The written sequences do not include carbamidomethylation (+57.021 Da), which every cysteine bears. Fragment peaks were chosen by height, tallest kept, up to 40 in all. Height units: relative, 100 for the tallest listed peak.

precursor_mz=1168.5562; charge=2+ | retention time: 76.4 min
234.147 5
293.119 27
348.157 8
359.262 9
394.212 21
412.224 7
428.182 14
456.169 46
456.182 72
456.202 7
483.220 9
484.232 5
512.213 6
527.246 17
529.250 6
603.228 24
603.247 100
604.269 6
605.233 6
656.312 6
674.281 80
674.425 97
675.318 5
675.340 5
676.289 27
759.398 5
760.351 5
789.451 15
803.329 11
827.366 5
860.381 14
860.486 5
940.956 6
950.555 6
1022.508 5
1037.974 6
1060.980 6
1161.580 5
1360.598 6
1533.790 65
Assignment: (fo)-TYYFAEPQSVDFADPAFLVK
Conf.: tentative
Fragment matches: 603.247 = b4; 674.425 = y6; 674.281 = b5; 456.182 = b3; 1533.790 = y14; 527.246 = int PQSVD; 789.451 = y7; 428.182 = a3; 803.329 = b6; 359.262 = y3; 348.157 = int FAE; 860.486 = y8; 1022.508 = y18^2+

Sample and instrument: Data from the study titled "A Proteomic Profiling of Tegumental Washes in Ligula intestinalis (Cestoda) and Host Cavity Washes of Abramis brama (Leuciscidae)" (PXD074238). The sample: extract: PBS wash with protease inhibitors. Proteins were subjected to digestion with trypsin. The measurements were made on timsTOF Pro.